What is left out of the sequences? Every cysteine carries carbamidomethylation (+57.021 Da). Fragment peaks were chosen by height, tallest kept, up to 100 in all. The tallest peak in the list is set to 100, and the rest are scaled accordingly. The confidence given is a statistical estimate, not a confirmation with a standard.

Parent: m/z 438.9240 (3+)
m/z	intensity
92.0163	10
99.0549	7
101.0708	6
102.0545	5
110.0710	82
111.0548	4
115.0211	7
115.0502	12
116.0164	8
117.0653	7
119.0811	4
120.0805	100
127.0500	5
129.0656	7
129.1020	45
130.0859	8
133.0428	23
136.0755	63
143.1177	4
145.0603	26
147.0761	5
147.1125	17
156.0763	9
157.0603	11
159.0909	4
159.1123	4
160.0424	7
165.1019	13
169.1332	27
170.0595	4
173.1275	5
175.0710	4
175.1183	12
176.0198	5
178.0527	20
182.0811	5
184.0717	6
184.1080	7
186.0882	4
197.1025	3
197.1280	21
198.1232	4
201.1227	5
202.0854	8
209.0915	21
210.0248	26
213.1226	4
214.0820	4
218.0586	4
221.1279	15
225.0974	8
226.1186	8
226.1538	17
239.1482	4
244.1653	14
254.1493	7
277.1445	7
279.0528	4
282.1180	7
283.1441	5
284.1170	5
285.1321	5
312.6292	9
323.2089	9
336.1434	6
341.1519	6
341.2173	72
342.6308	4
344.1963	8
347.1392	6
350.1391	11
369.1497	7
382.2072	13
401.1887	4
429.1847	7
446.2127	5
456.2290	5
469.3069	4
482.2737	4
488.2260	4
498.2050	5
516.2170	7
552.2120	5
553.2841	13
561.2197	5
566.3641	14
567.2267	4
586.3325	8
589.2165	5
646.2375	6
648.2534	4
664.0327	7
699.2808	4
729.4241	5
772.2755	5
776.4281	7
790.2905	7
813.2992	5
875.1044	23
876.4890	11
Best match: NKPVFYPKPPK - 0.99
Precursor error: +0.4 ppm
Share of listed intensity explained: 35%
Cleavages seen: 7 of 10
Taxon: Mus musculus
Marked peaks: {"y1": 147.1125, "y2": 244.1653, "y3": 341.2173, "y4": 469.3069, "y5": 566.3641, "y6": 729.4241, "y7": 876.4890, "b5": 586.3325, "y1-H2O": 129.1020, "y1-NH3": 130.0859, "y2-H2O": 226.1538, "y3-H2O": 323.2089, "b2-NH3": 226.1186, "internal PVF": 344.1963, "F immonium": 120.0805, "Y immonium": 136.0755}

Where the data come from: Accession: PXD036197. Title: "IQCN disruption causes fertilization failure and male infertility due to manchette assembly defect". Sample source (organism): Mus musculus. The study examines how loss of the IQ-motif protein IQCN causes sperm head defects and fertilization failure. Calmodulin was immunoprecipitated from testes of wild-type and Iqcn knockout mice (two per group) and co-precipitated proteins were quantified label-free by LC-MS to find calmodulin-binding proteins altered by IQCN loss. Sample details: strain: C57BL/6J; material: testis; time: 8 weeks of age; extract: calmodulin immunoprecipitation eluate. Proteins were proteolysed with trypsin. MS used: Q Exactive HF. These are deconvoluted peaks, so an ion of higher charge, the precursor included, can appear at its 1+ m/z.